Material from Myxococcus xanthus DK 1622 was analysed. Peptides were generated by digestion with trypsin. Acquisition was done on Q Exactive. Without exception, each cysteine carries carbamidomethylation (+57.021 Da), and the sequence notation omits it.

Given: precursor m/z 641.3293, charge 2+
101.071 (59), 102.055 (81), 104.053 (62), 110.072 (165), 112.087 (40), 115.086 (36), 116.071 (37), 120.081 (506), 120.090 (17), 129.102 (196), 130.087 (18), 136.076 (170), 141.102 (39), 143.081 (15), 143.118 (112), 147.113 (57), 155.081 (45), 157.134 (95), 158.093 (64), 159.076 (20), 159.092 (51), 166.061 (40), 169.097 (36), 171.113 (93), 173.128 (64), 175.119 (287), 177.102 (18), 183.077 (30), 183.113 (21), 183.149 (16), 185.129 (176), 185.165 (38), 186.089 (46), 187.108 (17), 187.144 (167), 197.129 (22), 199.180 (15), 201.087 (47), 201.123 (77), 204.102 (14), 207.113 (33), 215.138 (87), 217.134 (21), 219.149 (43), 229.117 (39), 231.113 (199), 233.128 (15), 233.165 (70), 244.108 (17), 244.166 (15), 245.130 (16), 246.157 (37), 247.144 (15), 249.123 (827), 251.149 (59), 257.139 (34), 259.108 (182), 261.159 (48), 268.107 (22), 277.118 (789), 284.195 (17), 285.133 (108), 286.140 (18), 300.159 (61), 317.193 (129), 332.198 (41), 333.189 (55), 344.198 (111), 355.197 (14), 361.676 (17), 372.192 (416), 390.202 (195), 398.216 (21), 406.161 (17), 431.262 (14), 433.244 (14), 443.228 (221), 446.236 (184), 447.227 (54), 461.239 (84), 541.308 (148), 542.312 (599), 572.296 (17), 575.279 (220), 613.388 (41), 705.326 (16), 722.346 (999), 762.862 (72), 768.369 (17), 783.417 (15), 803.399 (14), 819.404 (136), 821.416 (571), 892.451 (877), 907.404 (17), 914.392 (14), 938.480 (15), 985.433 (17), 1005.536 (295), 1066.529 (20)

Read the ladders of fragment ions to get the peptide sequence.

The precursor m/z of 641.3293 at charge 2+ translates to a neutral mass of 1280.644 Da.

y ladder, starting at 19.018 for water plus a proton, read from the C-terminus:
y1 175.119: +156.101 = R
y2 246.157: +71.038 = A
y3 317.193: +71.036 = A
y4 446.236: +129.043 = E
y5 575.279: +129.043 = E
y6 722.346: +147.067 = F
y7 821.416: +99.070 = V
y8 892.451: +71.035 = A
y9 1005.536: +113.085 = L/I
Between the last y ion and the whole peptide (MH+): 276.12 = a gap consistent with E + F

Reading from the N-terminal end, the b series starts at a proton (1.007):
b2 277.118: +276.111 = a gap consistent with E + F
b3 390.202: +113.084 = L/I
b4 461.239: +71.037 = A

That gives [276.111]LAVFEEAAR; these steps do not settle the rest. Mass does not tell L from I, so L stands for either.

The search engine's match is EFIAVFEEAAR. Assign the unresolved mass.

EF accounts for the 276.111 gap (calc. 276.111).
Peptide mass: 1280.640 Da (calculated).

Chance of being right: 99%
What each peak is: a1 102.06, R-17 immonium 112.09, AA-28 internal 115.09, F immonium 120.08, AA internal 143.08, AV-28 internal 143.12, IA-28 internal 157.13, y1-17 158.09, AV internal 171.11, y1 175.12, EA-18 internal 183.08, IA internal 185.13, EA internal 201.09, VF-28 internal 219.15, FI-28 internal 233.17, y2 246.16, VF internal 247.14, a2 249.12, b2-18 259.11, FI internal 261.16, b2 277.12, IAV internal 284.20, y3 317.19, FIA internal 332.20, y6^2 361.68, b3-18 372.19, b3 390.20, FEE internal 406.16, FIAV internal 431.26, a4 433.24, b4-18 443.23, y4 446.24, AVFE internal 447.23, b4 461.24, y5 575.28, y6-17 705.33, y6 722.35, y7-18 803.40, y7 821.42, y8 892.45, y9 1005.54